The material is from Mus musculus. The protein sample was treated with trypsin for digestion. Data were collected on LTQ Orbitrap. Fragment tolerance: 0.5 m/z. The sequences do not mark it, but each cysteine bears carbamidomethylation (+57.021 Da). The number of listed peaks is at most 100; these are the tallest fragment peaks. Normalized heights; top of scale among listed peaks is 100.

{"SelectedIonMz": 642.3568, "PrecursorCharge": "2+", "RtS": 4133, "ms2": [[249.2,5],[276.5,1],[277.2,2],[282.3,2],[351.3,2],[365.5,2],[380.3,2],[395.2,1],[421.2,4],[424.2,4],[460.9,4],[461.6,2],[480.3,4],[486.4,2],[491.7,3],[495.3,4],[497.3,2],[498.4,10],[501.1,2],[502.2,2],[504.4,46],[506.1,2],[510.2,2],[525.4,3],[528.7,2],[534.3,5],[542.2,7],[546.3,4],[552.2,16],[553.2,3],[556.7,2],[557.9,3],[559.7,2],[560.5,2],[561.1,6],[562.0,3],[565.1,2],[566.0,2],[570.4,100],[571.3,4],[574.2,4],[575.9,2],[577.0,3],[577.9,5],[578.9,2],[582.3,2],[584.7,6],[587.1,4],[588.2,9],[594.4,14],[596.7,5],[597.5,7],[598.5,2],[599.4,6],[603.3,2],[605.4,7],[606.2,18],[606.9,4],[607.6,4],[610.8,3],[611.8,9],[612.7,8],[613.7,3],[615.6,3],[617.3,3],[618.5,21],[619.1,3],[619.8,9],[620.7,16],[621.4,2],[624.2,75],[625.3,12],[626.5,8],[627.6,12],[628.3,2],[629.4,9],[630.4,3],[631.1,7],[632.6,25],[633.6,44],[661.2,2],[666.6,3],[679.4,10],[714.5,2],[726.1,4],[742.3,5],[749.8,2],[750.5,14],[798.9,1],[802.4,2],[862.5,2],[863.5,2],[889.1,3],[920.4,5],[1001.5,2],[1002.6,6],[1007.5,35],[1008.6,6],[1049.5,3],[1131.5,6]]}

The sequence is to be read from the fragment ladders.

The neutral mass calculated from the precursor m/z 642.3568 and charge 2+ is 1282.699 Da.

For the y series, read from the C-terminus and start from water plus a proton (19.018):
y? 542.2: +523.2 = a gap (residues unknown)
y? 679.4: +137.2 = H
y? 750.5: +71.1 = A
y? 863.5: +113.0 = L/I
y? 920.4: +56.9 = G
y? 1007.5: +87.1 = S
How far from the last y ion to MH+? 276.2 = a mass that would fit E + F, or E + M(+15.99), or L/I + Y

Starting from a proton (1.007), the b series reads from the N-terminus:
b? 421.2: +420.2 = a gap (residues unknown)
b? 534.3: +113.1 = L/I
b? 605.4: +71.1 = A
b? 742.3: +136.9 = H
b? 1002.6: +260.3 = a mass that would fit E + M, or F + L/I, or L/I + M(+15.99), or P + Y
b? 1131.5: +128.9 = E
Going from the last b ion to the whole peptide (MH+ minus water): 134.2 = a gap (residues unknown)

What the steps support is [276.2]SGLAH[260.3]E[134.2]; they leave the rest open. Mass does not tell L from I, so L stands for either.

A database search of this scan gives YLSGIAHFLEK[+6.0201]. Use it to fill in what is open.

276.2: YL, 276.147 by calculation
260.3: FL, 260.152 by calculation
134.2: K[+6.0201], 134.115 by calculation
Calculated mass 1282.702 Da; observed 1282.699 Da.

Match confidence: very strong
Fragment annotation: a_2 249.2, b_4 421.2, y_9²⁺ 504.4, b_5 534.3, y_4 542.2, b_6 605.4, parent-H2O²⁺ 633.6, y_5 679.4, b_7 742.3, y_6 750.5, y_7 863.5, y_8 920.4, b_9 1002.6, y_9 1007.5, y_9 isotope 1008.6, b_10 1131.5